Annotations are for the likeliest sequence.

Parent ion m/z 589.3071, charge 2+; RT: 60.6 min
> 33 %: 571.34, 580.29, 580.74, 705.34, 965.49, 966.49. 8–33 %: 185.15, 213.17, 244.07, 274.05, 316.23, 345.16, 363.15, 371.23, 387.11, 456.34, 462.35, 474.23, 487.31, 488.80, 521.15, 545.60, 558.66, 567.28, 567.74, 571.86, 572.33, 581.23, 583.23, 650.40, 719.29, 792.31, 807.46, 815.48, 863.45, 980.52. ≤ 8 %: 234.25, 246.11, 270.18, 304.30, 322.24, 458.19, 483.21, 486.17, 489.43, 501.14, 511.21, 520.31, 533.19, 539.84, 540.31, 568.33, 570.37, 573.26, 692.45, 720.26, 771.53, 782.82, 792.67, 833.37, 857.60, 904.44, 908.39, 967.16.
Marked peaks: 234.25 (y2 +SK), 363.15 (y3 +E), 462.35 (y4 +V), 692.45 (y6 +VM), 807.46 (y7 +D), 908.39 (y8 +T), 965.49 (y9 +G), 483.21 (y9^2), 539.84 (y10^2 +L), 213.17 (b2 +VL), 270.18 (b3 +G), 371.23 (b4 +T), 486.17 (b5 +D), 815.48 (b8 +VMV), 345.16 (y3-18), 567.28 (b6-18), 185.15 (a2), 580.74 (precursor-18^2), 966.49 (y9+i)
Top candidate: VLGTDVMVESK
Match confidence: confident, 99%
Molecular formula: C50H88N12O18S
Calculated monoisotopic mass: 1176.6060 Da
Explained intensity: 42%
Cleavages seen: 8 of 10
From protein: Alpha,alpha-trehalose-phosphate synthase (UDP-forming) (AB1Y20_000127, A0AB34K7J9)
Taxon: Prymnesium parvum

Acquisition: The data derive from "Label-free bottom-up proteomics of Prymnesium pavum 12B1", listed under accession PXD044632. Sample source (organism): Prymnesium parvum. Conditions of this sample: strain: 12B1; material: lyophilized cell pellet; extract: tryptic peptides (urea/SDS lysate). Protease for the digest: trypsin. Which instrument and fragmentation? Orbitrap Fusion and CID. MS2 resolution: low (0.5 m/z tolerance).